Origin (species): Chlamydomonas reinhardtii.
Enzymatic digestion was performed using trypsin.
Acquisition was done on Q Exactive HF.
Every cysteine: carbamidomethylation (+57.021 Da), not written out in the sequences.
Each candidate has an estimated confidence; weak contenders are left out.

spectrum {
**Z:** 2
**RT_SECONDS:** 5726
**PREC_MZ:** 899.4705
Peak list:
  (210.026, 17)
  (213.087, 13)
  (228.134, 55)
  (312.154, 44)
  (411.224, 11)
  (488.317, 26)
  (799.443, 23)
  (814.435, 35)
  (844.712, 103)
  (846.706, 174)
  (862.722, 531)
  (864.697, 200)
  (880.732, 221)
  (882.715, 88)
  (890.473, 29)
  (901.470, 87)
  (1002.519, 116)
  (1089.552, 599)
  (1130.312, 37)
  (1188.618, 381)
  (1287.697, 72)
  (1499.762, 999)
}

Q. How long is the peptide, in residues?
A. It contains 19 residues.

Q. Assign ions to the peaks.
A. 488.317 y4+; 814.435 y8+; 901.470 y9+; 1002.519 y10+; 1089.552 y11+; 1188.618 y12+; 1287.697 y13+; 1499.762 y15+; 228.134 b3+; 213.087 int. PD; 312.154 int. PDV; 411.224 int. PDVV

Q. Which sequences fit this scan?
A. GAVAPDVVSTSGGPDSLLR
Match probability: 99%

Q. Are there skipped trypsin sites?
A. It has none.

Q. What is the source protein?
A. Uncharacterized protein (CHLRE_12g551350v5, A0A2K3D657), residues 801 to 819.

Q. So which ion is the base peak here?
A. The signal at m/z 1499.762 is annotated y15+: the last 15 residues (PDVVSTSGGPDSLLR), charge 1+.